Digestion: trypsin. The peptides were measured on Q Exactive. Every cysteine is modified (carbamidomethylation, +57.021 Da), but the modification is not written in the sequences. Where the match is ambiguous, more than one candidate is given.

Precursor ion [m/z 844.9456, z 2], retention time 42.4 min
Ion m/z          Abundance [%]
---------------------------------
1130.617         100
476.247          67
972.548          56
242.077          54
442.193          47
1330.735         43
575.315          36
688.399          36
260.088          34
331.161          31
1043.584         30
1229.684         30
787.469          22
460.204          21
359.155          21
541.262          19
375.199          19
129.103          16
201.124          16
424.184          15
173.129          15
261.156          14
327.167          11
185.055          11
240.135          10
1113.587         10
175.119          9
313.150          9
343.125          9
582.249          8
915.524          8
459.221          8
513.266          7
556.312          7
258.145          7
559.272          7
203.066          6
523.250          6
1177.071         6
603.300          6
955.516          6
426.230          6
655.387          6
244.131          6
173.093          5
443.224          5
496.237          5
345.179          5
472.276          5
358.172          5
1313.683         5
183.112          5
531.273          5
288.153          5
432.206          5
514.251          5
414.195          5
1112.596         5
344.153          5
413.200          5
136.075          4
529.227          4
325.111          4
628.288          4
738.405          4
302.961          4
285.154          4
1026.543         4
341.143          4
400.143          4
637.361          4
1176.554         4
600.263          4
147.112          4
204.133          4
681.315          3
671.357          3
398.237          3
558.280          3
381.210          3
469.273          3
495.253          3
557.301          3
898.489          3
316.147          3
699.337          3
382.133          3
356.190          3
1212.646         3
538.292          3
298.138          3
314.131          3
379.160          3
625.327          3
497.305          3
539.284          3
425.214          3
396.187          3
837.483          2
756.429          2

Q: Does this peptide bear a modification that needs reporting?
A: No, none.

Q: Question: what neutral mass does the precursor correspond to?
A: In daltons, 1687.877, from (m/z − 1.00728) × 2.

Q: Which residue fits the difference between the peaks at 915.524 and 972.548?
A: Peak-to-peak difference 57.024; matches glycine (G), residue mass 57.021.

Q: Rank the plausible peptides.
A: DSGVTVSAGQVLVTNGGK
Match confidence: 99%

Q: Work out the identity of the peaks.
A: y12 (1130.617), y5 (476.247), y10 (972.548), b3-H2O (242.077), b5-H2O (442.193), y14 (1330.735), y6 (575.315), y7 (688.399), b3 (260.088), a4 (331.161), y11 (1043.584), y13 (1229.684), y8 (787.469), b5 (460.204), b4 (359.155), b6-H2O (541.262), y4 (375.199), y1-H2O (129.103), internal VT (201.124), internal VT-CO (173.129), y3 (261.156), b2-H2O (185.055), internal GVT-H2O (240.135), y12-NH3 (1113.587), y9 (915.524), y5-NH3 (459.221), internal GVT (258.145), b6 (559.272), b2 (203.066), y10-NH3 (955.516), y3-NH3 (244.131), internal SGVT (345.179), y4-NH3 (358.172), internal VT-H2O (183.112), a6 (531.273), internal TVS (288.153), a5 (432.206), y12-H2O (1112.596), b7-H2O (628.288), internal GQV (285.154), b4-H2O (341.143), y1 (147.112), y2 (204.133), internal GQVL (398.237), y6-H2O (557.301), b8-H2O (699.337), internal AGQV (356.190)